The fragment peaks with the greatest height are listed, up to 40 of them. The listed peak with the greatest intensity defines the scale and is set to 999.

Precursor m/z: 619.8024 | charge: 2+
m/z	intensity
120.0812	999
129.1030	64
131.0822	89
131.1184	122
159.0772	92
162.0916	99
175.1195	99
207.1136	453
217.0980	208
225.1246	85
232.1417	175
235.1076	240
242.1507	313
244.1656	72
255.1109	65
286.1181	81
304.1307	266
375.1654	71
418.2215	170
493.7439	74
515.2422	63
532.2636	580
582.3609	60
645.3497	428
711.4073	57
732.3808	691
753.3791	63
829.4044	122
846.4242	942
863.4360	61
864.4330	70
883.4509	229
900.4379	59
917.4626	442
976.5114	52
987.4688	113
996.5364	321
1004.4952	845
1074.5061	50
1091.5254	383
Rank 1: FSSANSINWGR, firm, 99%
Formula: C54H79N17O17 | Monoisotopic mass: 1237.5840 Da | Intensity explained: 81% | Cleavages seen: 10 of 10 | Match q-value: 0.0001 | Order not fixed by the main ion series: none
Peak identities:
120.0812	999	Imm-F
129.1030	64	?
131.0822	89	internal SA-CO
131.1184	122	?
159.0772	92	internal SA
162.0916	99	?
175.1195	99	y1
207.1136	453	a2
217.0980	208	b2-H2O
225.1246	85	?
232.1417	175	y2
235.1076	240	b2
242.1507	313	?
244.1656	72	?
255.1109	65	?
286.1181	81	?
304.1307	266	b3-H2O
375.1654	71	b4-H2O
418.2215	170	y3
493.7439	74	y9-H2O(2+)
515.2422	63	y4-NH3
532.2636	580	y4
582.3609	60	?
645.3497	428	y5
711.4073	57	?
732.3808	691	y6
753.3791	63	?
829.4044	122	y7-NH3
846.4242	942	y7
863.4360	61	?
864.4330	70	?
883.4509	229	?
900.4379	59	y8-NH3
917.4626	442	y8
976.5114	52	?
987.4688	113	y9-NH3
996.5364	321	?
1004.4952	845	y9
1074.5061	50	y10-NH3
1091.5254	383	y10

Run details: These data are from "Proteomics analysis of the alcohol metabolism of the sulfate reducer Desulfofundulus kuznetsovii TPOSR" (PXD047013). The biological source of the sample is Desulfofundulus sp. TPOSR. Conditions of this sample: strain: TPOSR (DSM 110707); genome: GCF_011393055.1; material: cells; treatment: lactate (20 mM) as electron donor; time: mid-exponential phase. The protease here was trypsin. MS/MS on Orbitrap Exploris 480, fragmentation by HCD.